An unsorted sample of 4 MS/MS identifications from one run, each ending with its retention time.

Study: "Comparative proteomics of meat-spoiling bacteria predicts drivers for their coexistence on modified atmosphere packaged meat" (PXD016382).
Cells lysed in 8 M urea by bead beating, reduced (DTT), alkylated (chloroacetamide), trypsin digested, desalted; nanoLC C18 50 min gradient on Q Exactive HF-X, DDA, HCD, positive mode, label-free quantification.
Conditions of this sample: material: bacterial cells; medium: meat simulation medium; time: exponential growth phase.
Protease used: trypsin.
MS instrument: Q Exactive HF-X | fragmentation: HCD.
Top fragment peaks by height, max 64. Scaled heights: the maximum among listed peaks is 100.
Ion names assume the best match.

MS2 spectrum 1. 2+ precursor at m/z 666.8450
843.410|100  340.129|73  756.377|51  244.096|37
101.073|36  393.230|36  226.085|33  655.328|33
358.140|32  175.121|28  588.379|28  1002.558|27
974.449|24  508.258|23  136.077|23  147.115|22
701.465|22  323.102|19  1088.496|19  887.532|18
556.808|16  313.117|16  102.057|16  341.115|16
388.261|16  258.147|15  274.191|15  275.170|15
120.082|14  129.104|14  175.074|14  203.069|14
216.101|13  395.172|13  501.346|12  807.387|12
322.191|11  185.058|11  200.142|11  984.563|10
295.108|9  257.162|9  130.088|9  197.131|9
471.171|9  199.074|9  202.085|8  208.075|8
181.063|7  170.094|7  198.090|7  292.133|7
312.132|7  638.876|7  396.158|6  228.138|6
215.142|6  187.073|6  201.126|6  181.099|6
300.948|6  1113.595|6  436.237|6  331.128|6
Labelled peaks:
ion	m/z
Q immonium	101.073
E immonium	102.057
y1-18	129.104
y1-17	130.088
y1	147.115
a2	175.074
b2-18	185.058
b2	203.069
y2-18	257.162
y2-17	258.147
b3-18	313.117
b3	331.128
y3	388.261
y4	501.346
y10-18(2+)	556.808
y5	588.379
y6	701.465
y8	887.532
y9	1002.558
y10-17	1113.595
Putative IDs: {"DSQS[Formyl]GELSLLQK": 0.90}
RT: 47.3 min

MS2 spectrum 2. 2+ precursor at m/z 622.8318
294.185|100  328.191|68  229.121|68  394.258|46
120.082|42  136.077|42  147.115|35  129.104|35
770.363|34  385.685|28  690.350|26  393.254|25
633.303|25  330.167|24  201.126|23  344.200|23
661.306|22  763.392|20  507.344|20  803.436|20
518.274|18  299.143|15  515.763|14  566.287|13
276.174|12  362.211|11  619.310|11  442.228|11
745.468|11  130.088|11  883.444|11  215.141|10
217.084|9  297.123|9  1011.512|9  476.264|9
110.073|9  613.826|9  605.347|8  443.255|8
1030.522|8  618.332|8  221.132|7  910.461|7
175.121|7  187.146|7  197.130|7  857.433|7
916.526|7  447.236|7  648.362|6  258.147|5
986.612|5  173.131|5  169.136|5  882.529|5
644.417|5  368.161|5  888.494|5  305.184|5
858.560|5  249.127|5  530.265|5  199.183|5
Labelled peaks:
ion	m/z
H immonium	110.073
F immonium	120.082
y1	175.121
a2	187.146
b2-18	197.130
b2	215.141
b3-18	344.200
b3	362.211
y7(2+)	385.685
y8(2+)	442.228
y4	447.236
y9(2+)	515.763
y5	518.274
y10(2+)	566.287
precursor-18(2+)	613.826
y6	633.303
y7	770.363
y8	883.444
y9	1030.522
Putative IDs: {"LTFLHDAGTNR": 0.99}
RT: 44.1 min

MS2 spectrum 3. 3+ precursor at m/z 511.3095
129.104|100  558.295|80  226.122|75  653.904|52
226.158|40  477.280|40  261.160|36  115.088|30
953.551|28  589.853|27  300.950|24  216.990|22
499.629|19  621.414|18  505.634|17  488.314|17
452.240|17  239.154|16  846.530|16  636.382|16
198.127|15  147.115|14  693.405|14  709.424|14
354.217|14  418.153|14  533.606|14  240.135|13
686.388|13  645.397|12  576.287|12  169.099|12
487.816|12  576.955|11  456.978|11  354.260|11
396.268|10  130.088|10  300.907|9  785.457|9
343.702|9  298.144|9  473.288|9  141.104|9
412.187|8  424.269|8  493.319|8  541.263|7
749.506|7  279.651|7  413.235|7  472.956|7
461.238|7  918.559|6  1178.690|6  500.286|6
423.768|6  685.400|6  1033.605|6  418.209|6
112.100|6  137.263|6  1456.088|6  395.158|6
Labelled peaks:
ion	m/z
y1-18	129.104
y1-17	130.088
y1	147.115
b3-17(2+)	169.099
a2	198.127
b2	226.122
int(KP)	226.158
y2	261.160
y5(2+)	279.651
int(PAE)	298.144
y6(2+)	343.702
b3	354.217
int(PAEN)	412.187
b8(2+)	423.768
y4	461.238
y9(2+)	477.280
b9(2+)	487.816
int(PKPAV)	493.319
precursor-17(3+)	505.634
y5-17	541.263
y5	558.295
y11(2+)	589.853
int(PKPAVK)	621.414
b12(2+)	636.382
y12-17(2+)	645.397
y12(2+)	653.904
y6	686.388
b13(2+)	693.405
y13-17(2+)	709.424
y7	785.457
b8	846.530
y9	953.551
y11	1178.690
Putative IDs: {"PQKPKPAVKPAENK": 0.99}
RT: 20.0 min

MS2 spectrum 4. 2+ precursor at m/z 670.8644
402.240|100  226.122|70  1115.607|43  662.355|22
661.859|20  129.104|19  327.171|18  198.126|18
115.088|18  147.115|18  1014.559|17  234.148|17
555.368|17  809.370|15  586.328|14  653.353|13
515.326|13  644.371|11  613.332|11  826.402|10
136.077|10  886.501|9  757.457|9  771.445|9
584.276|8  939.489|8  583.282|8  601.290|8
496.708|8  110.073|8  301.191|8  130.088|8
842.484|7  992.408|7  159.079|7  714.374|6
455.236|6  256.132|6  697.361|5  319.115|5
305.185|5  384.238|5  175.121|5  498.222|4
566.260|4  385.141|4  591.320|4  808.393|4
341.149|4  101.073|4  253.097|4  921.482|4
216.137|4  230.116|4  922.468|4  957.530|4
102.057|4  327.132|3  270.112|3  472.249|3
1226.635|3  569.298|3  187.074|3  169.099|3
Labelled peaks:
ion	m/z
Q immonium	101.073
E immonium	102.057
y1-18	129.104
y1-17	130.088
y1	147.115
int(TG)	159.079
int(PA)	169.099
a2	198.126
y2-18	216.137
b2	226.122
int(QT)	230.116
y2	234.148
int(PAS)	256.132
y3	305.185
b3	327.171
y4	402.240
b5	455.236
y5	515.326
b6-18	566.260
b6	584.276
y12-18(2+)	613.332
y6	644.371
precursor-18(2+)	661.859
precursor-17(2+)	662.355
b7	697.361
y7	757.457
b8-18	808.393
b8	826.402
y8	886.501
b9-18	921.482
b9-17	922.468
b9	939.489
y9	957.530
y10	1014.559
y11	1115.607
y12-17	1226.635
Putative IDs: {"PQTGAEIEIPASK": 0.99}
RT: 39.8 min